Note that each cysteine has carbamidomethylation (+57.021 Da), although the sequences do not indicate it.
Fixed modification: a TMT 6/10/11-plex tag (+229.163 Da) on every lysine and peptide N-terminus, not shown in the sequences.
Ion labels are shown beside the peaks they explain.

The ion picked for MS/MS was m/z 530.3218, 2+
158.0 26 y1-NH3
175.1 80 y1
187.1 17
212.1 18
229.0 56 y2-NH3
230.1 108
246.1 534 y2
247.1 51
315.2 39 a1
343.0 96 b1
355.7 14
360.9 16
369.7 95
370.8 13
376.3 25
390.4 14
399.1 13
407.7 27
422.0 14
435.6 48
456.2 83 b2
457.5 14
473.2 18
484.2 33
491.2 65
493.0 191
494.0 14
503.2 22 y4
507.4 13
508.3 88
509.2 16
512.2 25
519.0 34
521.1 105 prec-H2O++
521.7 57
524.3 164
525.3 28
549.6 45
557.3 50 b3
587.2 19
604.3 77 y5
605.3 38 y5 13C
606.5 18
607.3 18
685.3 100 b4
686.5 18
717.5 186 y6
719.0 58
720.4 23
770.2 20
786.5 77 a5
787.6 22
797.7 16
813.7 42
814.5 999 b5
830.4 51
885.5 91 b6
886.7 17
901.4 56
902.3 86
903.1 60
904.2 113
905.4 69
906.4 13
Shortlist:
1. LLTQEAR (confident, 98%)
PTMs: only the fixed ones
Elemental formula: C43[13C]4H83N12[15N]O14
Precursor error: +0.3 ppm
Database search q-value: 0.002
Measured neutral mass: 1058.629 Da
Order taken from the database: none

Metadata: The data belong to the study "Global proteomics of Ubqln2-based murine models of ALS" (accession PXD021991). The study's record names Homo sapiens and Mus musculus. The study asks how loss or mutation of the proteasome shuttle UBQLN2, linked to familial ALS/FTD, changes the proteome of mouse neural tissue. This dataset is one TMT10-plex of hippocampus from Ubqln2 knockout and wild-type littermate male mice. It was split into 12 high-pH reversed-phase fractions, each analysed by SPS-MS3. Experimental condition: material: hippocampus; tmt channels: Ubqln2 knockout and wild type littermates mixed; method: TMT10-plex SPS-MS3, Orbitrap Fusion; fraction: 8. Digestion protease: trypsin. Fragmentation | CID. Fragment m/z values are accurate only to about 0.5.